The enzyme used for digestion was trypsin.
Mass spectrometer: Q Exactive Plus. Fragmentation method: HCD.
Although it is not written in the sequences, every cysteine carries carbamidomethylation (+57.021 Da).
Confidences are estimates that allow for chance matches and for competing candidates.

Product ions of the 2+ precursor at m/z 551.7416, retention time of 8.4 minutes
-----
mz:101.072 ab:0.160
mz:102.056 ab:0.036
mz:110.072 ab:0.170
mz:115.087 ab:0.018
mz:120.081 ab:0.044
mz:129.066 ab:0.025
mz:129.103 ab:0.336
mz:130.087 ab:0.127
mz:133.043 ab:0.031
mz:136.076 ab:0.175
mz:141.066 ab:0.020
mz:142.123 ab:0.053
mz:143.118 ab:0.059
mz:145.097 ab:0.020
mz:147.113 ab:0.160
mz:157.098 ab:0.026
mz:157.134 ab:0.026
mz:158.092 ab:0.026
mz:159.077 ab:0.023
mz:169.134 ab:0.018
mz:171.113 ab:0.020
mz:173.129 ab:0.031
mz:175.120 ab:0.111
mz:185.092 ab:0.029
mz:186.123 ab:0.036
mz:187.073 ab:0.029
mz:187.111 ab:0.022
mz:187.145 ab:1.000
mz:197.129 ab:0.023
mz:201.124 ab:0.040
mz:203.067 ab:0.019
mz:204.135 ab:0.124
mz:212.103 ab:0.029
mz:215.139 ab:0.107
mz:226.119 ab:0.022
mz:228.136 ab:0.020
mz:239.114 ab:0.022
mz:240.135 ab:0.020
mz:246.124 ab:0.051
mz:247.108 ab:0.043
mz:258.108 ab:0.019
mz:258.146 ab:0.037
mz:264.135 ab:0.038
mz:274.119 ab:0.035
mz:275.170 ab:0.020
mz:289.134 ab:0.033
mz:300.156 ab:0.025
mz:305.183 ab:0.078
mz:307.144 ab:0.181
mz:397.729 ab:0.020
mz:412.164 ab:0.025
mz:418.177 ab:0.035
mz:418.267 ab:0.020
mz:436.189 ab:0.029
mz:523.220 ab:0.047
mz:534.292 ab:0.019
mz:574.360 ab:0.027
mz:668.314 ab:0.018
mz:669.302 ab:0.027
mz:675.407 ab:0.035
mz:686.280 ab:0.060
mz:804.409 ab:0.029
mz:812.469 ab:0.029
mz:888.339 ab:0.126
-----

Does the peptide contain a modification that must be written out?
No modification to report.

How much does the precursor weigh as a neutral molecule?
It is 1101.469 Da, since (m/z − 1.00728) × 2 gives that value.

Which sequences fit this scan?
1. TISDYSECK - high, 99%

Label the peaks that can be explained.
187.145	a2
129.103	y1-H2O
307.144	y2
136.076	immonium Y
147.113	y1
130.087	y1-NH3
888.339	y7
215.139	b2
686.280	y5
523.220	y4
201.124	int(IS)
102.056	immonium E
418.177	y3-H2O
289.134	y2-H2O
133.043	immonium C(cam)
173.129	int(IS-CO)
436.189	y3
197.129	b2-H2O
203.067	int(SD)

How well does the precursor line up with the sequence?
The calculated m/z is 551.7397, so the error is +3.4 ppm.

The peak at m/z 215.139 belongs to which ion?
You are looking at b2 at m/z 215.139, which corresponds to the first 2 residues (TI), charge 1+.